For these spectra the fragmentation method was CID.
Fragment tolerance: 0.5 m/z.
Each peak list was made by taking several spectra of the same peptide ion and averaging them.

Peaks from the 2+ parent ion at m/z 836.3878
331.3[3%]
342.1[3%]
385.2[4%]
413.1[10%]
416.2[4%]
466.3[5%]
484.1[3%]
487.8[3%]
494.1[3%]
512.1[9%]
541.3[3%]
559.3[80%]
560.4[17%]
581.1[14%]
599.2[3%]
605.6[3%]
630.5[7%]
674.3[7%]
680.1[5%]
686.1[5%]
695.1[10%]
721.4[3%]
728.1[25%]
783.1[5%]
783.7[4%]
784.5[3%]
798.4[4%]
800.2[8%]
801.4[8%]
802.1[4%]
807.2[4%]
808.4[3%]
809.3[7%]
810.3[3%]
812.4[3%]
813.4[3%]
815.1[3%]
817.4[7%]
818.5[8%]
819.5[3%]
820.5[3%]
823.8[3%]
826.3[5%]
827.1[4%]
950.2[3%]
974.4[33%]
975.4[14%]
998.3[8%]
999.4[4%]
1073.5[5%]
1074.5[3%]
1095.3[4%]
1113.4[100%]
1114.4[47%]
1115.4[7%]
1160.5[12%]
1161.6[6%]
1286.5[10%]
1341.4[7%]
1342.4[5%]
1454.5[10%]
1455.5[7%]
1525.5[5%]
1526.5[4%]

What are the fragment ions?
331.3 = y3+, 385.2 = a4+, 413.1 = b4+, 484.1 = a5+, 487.8 = y8++, 494.1 = b5-H2O+, 512.1 = b5+, 541.3 = y5-H2O+, 559.3 = y5+, 560.4 = y5+ 13C, 581.1 = b6-H2O+, 599.2 = b6+, 674.3 = y6+, 695.1 = y12++, 728.1 = b13++, 817.4 = b8-H2O+, 974.4 = y8+, 975.4 = y8+ 13C, 998.3 = b9+, 999.4 = b9+ 13C, 1073.5 = y9+, 1074.5 = y9+ 13C, 1095.3 = b10-H2O+, 1113.4 = b10+, 1114.4 = b10+ 13C, 1160.5 = y10+, 1161.6 = y10+ 13C, 1341.4 = b12+, 1342.4 = b12+ 13C, 1454.5 = b13+, 1455.5 = b13+ 13C, 1525.5 = b14+, 1526.5 = b14+ 13C

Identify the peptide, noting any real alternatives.
Q[-17.0265]GDEVSVHYDPMIAK - very high

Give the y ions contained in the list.
y3, y5, y6, y8, y9, y10 and y12.

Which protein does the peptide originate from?
Methylcrotonoyl-CoA carboxylase subunit alpha, mitochondrial (Mccc1, Q5I0C3), residues 418 to 432.